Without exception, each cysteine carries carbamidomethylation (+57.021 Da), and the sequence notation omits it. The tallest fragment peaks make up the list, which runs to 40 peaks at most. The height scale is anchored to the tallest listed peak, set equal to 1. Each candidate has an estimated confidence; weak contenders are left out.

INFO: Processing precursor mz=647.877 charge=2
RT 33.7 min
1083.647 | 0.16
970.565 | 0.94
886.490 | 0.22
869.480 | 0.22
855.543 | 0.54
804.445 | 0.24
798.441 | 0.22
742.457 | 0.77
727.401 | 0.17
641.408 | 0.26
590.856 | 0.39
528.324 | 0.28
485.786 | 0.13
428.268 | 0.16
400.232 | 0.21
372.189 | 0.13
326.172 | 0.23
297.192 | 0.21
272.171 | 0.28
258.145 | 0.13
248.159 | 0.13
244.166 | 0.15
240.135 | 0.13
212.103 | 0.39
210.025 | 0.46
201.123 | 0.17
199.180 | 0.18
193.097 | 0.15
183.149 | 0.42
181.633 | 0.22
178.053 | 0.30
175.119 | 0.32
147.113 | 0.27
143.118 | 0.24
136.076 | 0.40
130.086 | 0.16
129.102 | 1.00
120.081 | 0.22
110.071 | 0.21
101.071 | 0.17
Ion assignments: y(1) = 175.119, y(2) = 272.171, y(3) = 400.232, y(4) = 528.324, y(5) = 641.408, y(6) = 742.457, y(7) = 855.543, y(8) = 970.565, y(8)^2 = 485.786, y(9) = 1083.647, y(10)^2 = 590.856, b(3) = 212.103, internal PID = 326.172, Q immonium = 101.071
Best hit: GGPIDLTLKQPR
Probability correct: 0.99
Alternatives: nothing close
Modified residues: none
Elemental formula: C57H99N17O17
Calculated monoisotopic mass: 1293.7405 Da
Backbone bonds with an ion: 10 of 11
Residues whose order the peaks leave open: none

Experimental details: The sample analysed here came from Mus musculus. Conditions of this sample: material: keratinocytes; genotype: Cre-inducible TurboID-MAP3K1 transgenic. Proteins were subjected to digestion with trypsin. Peptides were fragmented with HCD and the spectra were recorded on Orbitrap Eclipse.